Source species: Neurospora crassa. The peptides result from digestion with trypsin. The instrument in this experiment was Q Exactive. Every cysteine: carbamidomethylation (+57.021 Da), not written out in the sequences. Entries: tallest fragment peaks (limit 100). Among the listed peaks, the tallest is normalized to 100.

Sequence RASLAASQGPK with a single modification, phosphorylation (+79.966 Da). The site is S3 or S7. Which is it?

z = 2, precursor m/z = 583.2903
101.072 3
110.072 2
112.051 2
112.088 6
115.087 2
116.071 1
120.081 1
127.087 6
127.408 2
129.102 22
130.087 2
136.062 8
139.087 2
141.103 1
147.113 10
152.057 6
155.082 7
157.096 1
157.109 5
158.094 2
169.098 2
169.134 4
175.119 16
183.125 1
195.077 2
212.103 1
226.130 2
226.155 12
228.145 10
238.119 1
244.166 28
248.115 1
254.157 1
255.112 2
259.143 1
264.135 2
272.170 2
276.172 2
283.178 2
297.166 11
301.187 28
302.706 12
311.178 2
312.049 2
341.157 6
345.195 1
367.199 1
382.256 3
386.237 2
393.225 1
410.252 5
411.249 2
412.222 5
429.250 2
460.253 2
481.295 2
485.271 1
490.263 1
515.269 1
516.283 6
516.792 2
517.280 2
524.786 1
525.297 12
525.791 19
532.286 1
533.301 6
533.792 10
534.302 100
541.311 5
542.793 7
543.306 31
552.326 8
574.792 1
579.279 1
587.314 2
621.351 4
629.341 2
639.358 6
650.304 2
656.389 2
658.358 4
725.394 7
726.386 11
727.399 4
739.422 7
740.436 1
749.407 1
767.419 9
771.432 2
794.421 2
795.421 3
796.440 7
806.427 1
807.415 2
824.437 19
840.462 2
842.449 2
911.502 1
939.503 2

site: S3 | peptide: RAS[Phospho]LAASQGPK. Putting the modification on S3 matches y5 at 516.283, y7 at 658.358 and y8 at 771.432; putting it on S7 does not.

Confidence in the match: near certain
Assignments:
| m/z | ion |
|---|---|
| 101.072 | imm. Q |
| 112.088 | imm. R-NH3 |
| 127.087 | GP-CO internal |
| 129.102 | y1-H2O |
| 130.087 | y1-NH3 |
| 147.113 | y1 |
| 155.082 | GP internal |
| 226.155 | y2-H2O |
| 228.145 | b2 |
| 244.166 | y2 |
| 283.178 | y3-H2O |
| 297.166 | b3-H3PO4 |
| 301.187 | y3 |
| 410.252 | b4-H3PO4 |
| 412.222 | y4-NH3 |
| 429.250 | y4 |
| 481.295 | b5-H3PO4 |
| 516.283 | y5 |
| 534.302 | p-H3PO4(2+) |
| 552.326 | b6-H3PO4 |
| 587.314 | y6 |
| 639.358 | b7-H3PO4 |
| 650.304 | b6 |
| 658.358 | y7 |
| 767.419 | b8-H3PO4 |
| 771.432 | y8 |
| 824.437 | b9-H3PO4 |
| 840.462 | y9-H3PO4 |
| 911.502 | y10-H3PO4 |